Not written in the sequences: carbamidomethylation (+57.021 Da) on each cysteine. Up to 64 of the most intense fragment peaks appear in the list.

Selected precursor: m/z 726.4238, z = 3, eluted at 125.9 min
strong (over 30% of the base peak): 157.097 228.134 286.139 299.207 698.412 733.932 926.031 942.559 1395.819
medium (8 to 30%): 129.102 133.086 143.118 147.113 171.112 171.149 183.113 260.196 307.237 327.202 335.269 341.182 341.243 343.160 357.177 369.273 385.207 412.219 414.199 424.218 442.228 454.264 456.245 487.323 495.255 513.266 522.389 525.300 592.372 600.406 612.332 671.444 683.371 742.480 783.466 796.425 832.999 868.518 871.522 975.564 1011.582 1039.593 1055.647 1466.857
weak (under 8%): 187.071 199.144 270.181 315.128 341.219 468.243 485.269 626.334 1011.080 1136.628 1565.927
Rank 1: VGAVDAVVAPDKLAEAALNLIK, almost certain, 99%
Molecular formula: C98H169N25O30; Calculated mass: 2176.2467 Da; Precursor error: +1.3 ppm; Measured neutral mass: 2176.250 Da; Stretches of unproven order: P10-D11, N19-L20
Peaks accounted for: 129.102 -> a2 | 143.118 -> internal AV-CO | 147.113 -> y1 | 157.097 -> b2 | 171.112 -> internal AV | 171.149 -> internal VV-CO | 187.071 -> internal DA | 199.144 -> internal VV | 228.134 -> b3 | 260.196 -> y2 | 270.181 -> internal AVV | 286.139 -> internal AVD | 299.207 -> a4 | 327.202 -> b4 | 341.182 -> internal PDK | 341.219 -> internal LNL | 343.160 -> internal GAVD | 357.177 -> internal AVDA | 385.207 -> internal VDAV | 412.219 -> internal APDK | 424.218 -> b5-H2O | 442.228 -> b5 | 454.264 -> internal PDKL | 485.269 -> a6 | 487.323 -> y4 | 495.255 -> b6-H2O | 513.266 -> b6 | 525.300 -> internal PDKLA | 592.372 -> y11^2 | 600.406 -> y5 | 612.332 -> b7 | 671.444 -> y6 | 698.412 -> y13^2 | 733.932 -> y14^2 | 742.480 -> y7 | 783.466 -> y15^2 | 832.999 -> y16^2 | 868.518 -> y17^2 | 871.522 -> y8 | 926.031 -> y18^2 | 942.559 -> y9 | 975.564 -> y19^2 | 1011.080 -> y20^2 | 1011.582 -> y20^2 isotope | 1039.593 -> y21^2 | 1055.647 -> y10 | 1395.819 -> y13 | 1466.857 -> y14 | 1565.927 -> y15

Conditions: Digested with trypsin. Spectra were acquired on Q Exactive HF.